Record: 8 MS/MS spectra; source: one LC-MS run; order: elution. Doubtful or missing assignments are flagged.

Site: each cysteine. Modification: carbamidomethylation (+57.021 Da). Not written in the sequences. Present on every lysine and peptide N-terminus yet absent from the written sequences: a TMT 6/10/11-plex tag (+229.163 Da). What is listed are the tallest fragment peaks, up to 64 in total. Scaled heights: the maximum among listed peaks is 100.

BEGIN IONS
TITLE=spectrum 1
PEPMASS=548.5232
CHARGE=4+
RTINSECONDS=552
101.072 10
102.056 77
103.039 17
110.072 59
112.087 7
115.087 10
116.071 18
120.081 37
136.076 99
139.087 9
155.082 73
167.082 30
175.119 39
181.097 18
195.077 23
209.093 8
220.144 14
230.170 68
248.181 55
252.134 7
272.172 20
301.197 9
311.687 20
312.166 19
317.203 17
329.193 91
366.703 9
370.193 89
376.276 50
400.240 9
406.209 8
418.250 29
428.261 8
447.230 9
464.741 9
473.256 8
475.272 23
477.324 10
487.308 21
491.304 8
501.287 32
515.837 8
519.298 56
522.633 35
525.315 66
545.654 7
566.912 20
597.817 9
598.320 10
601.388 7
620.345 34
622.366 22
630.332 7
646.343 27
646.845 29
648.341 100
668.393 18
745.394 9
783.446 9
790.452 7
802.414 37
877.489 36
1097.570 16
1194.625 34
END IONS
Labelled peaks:
y1 +R: 175.119
y3 +PG: 329.193
y4 +V: 428.261
y5 +P: 525.315
y6 +P: 622.366
y6^2: 311.687
b1 +S: 317.203
b2 +T: 418.250
b3 +T: 519.298
b4 +E: 648.341
b5 +P: 745.394
b6 +G: 802.414
y3-17: 312.166
y8-98: 790.452
y9-98: 877.489
y11-98: 1097.570
y12-98: 1194.625
y12-98^2: 597.817
y13-98^2: 646.343
b2-18: 400.240
b3-18: 501.287
b4-18: 630.332
a3: 491.304
a4: 620.345
internal-PG: 155.082
internal-PGP: 252.134
internal-PGPPG: 406.209
imm(E): 102.056
imm(R-17): 112.087
imm(Y): 136.076
tag ion: 230.170
y12-98^2 13C: 598.320
y13-98^2 13C: 646.845
Candidate: STTEPGPPGYSVS[+79.9663]PPVPGR
Confidence in the match: good
Other contenders: STTEPGPPGYS[+79.9663]VSPPVPGR, speculative

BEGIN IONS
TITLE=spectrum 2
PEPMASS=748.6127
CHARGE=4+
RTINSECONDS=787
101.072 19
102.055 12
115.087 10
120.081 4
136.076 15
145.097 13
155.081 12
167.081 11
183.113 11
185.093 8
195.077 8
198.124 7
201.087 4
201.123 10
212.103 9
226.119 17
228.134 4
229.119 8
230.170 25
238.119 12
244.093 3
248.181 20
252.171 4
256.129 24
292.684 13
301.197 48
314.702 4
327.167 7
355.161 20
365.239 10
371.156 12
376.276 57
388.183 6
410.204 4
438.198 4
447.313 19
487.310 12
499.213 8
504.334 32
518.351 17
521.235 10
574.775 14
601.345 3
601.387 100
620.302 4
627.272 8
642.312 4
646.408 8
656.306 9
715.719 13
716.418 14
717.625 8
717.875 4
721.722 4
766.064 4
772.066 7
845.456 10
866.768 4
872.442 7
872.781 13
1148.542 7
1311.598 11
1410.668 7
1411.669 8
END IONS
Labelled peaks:
y1 +K: 376.276
y2 +A: 447.313
y3 +G: 504.334
y4 +P: 601.387
y4^2: 301.197
y3-17: 487.310
y4-17^2: 292.684
internal-APG: 226.119
imm(E): 102.055
tag ion: 230.170
Candidate: M[+15.9949]SDTDNSAEM[+15.9949]PARCPSPNPAPGAK
Confidence in the match: tentative

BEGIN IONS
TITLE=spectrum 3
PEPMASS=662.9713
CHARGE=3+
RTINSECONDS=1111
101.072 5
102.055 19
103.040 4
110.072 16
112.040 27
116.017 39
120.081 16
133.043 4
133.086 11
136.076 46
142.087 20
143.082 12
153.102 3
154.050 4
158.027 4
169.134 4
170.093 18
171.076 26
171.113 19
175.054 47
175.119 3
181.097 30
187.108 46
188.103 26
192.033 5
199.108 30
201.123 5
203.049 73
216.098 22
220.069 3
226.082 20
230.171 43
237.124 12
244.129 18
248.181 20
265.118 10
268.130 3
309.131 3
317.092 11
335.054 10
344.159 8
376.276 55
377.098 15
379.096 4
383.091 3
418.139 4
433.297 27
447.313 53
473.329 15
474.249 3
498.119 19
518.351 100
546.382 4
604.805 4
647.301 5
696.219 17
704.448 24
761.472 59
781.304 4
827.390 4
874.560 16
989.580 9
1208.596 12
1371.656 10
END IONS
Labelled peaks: nothing assigned
Candidate: unidentified

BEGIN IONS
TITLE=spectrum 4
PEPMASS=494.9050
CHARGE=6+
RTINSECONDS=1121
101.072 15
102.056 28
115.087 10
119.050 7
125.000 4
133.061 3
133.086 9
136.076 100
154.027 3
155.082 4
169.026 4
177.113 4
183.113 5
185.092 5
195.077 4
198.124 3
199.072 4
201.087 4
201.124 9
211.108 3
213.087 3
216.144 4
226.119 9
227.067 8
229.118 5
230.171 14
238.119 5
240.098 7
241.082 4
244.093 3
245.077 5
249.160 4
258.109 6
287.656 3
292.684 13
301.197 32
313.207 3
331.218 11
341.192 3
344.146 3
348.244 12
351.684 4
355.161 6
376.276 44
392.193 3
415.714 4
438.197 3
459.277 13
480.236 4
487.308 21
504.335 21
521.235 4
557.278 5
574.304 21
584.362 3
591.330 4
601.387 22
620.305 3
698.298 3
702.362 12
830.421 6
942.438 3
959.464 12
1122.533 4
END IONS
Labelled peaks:
y1 +K: 376.276
y2 +Q: 504.335
y3 +P: 601.387
y3^2: 301.197
b1 +T: 331.218
b2 +Q: 459.277
b3 +D: 574.304
b4 +Q: 702.362
b5 +Q: 830.421
b6 +E: 959.464
b7 +Y: 1122.533
y2-17: 487.308
y3-17: 584.362
y3-17^2: 292.684
b3-17: 557.278
b6-17: 942.438
internal-PG: 155.082
internal-VT-18: 183.113
internal-DP-28: 185.092
internal-PQ-28: 198.124
internal-AE: 201.087
internal-VT: 201.124
internal-EV-18: 211.108
internal-DP: 213.087
internal-PQ: 226.119
internal-ED-18: 227.067
internal-EV: 229.118
internal-QE-18: 240.098
internal-QD: 244.093
internal-ED: 245.077
internal-QE: 258.109
internal-VED: 344.146
internal-PGAE: 355.161
imm(Q): 101.072
imm(E): 102.056
imm(Y): 136.076
tag ion: 230.171
Candidate: TQDQQEYYVTT[+79.9663]PGAEVEDPQK
Confidence in the match: fair
Other contenders: TQDQQEYYVT[+79.9663]TPGAEVEDPQK, speculative; TQDQQEYY[+79.9663]VTTPGAEVEDPQK, speculative

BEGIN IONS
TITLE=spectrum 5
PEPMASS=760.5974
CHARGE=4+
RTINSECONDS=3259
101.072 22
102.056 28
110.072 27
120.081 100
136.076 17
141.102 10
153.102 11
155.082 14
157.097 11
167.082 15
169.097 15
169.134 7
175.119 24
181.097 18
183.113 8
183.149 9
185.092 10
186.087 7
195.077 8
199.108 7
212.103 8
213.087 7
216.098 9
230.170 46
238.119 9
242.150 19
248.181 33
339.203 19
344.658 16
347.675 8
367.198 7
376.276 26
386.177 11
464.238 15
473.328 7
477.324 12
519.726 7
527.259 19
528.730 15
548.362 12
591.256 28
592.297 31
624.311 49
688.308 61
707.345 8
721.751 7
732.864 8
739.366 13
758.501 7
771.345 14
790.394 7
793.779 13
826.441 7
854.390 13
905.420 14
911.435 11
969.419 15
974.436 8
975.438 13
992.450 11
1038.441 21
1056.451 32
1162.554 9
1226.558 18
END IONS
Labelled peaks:
y1 +R: 175.119
y5: 591.256
y6 +P: 688.308
y6^2: 344.658
y18^2: 992.450
b2 +SM[+15.9949]: 464.238
b3 +Q: 592.297
b4 +F: 739.366
b5 +D: 854.390
b6 +D: 969.419
b7 +S: 1056.451
b9 +IG: 1226.558
y5-64: 527.259
y6-64: 624.311
y7-98: 771.345
y7-98^2: 386.177
y9-98: 975.438
b5-64: 790.394
b6-64: 905.420
b7-18: 1038.441
b9-64: 1162.554
internal-PG: 155.082
internal-GV: 157.097
internal-AN: 186.087
internal-SQ: 216.098
internal-LQ: 242.150
imm(Q): 101.072
imm(F): 120.081
tag ion: 230.170
Candidate: SM[+15.9949]QFDDSIGVLQANSQGFT[+79.9663]PPGM[+15.9949]DR
Confidence in the match: firm

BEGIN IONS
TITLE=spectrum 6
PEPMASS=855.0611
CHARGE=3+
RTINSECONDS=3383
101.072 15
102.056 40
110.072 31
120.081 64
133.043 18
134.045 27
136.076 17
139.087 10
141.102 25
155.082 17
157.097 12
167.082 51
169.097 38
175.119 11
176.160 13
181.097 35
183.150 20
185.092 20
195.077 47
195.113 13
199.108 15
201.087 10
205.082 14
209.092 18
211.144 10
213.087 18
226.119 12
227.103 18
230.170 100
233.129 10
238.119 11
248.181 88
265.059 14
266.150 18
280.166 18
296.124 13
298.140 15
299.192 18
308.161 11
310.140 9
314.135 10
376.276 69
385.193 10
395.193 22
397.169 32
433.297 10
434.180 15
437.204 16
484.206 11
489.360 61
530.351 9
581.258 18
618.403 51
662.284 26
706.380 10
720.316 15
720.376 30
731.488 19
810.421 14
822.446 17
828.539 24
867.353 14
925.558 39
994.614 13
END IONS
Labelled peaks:
y1 +K: 376.276
y2 +L: 489.360
y3 +E: 618.403
y4 +L: 731.488
y5 +P: 828.539
b1 +S[+79.9663]: 397.169
b4 +PPE: 720.316
b5 +M[+15.9949]: 867.353
y7-98: 994.614
imm(E): 102.056
imm(C(cam)): 133.043
tag ion: 230.170
Candidate: S[+79.9663]PPEM[+15.9949]LESDCPS[+79.9663]PLELK
Confidence in the match: good
Other contenders: S[+79.9663]PPEM[+15.9949]LES[+79.9663]DCPSPLELK, speculative

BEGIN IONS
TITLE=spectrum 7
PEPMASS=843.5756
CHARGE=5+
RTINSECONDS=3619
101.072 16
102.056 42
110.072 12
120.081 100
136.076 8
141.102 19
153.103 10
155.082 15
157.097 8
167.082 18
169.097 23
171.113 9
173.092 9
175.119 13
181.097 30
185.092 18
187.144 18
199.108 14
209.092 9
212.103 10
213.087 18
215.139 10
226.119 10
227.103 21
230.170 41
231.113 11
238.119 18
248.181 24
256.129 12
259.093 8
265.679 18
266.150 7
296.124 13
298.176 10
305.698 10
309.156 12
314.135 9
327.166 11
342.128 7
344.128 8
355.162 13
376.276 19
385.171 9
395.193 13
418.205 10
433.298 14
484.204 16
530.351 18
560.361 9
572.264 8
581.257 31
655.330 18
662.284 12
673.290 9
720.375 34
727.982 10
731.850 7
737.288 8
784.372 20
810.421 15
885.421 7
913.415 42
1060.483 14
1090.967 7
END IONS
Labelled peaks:
y1 +R: 175.119
y3 +NE: 418.205
y6 +GM[+15.9949]D: 737.288
b3 +YFD: 655.330
b4 +E: 784.372
b5 +E: 913.415
b6 +F: 1060.483
y6-64: 673.290
a5: 885.421
imm(Q): 101.072
imm(E): 102.056
imm(F): 120.081
imm(Y): 136.076
tag ion: 230.170
Candidate: YFDEEFTAQTITITPPEKY[+79.9663]DDDGM[+15.9949]DGM[+15.9949]DNER
Confidence in the match: speculative
Other contenders: YFDEEFT[+79.9663]AQTITITPPEKYDDDGM[+15.9949]DGM[+15.9949]DNER, speculative; YFDEEFTAQTITIT[+79.9663]PPEKYDDDGM[+15.9949]DGM[+15.9949]DNER, speculative

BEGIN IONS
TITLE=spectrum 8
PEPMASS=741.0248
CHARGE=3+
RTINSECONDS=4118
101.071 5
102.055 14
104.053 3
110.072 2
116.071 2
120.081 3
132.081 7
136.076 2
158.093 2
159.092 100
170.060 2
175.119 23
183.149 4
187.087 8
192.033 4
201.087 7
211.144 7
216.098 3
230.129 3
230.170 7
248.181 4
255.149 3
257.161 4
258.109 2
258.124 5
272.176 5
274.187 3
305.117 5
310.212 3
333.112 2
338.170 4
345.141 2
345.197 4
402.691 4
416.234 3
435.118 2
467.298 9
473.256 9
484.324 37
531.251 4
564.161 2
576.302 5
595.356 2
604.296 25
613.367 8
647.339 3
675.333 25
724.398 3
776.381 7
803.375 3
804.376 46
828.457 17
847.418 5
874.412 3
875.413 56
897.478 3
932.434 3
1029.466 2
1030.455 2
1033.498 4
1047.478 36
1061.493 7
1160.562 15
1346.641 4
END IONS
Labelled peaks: nothing assigned
Candidate: no confident match

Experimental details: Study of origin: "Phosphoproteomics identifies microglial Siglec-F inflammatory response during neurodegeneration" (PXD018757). Species: Mus musculus. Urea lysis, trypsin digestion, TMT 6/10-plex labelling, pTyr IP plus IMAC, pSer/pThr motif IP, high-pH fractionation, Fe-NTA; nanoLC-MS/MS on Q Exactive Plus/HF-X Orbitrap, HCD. Enzymatic digestion was performed using trypsin. Dissociation method: HCD.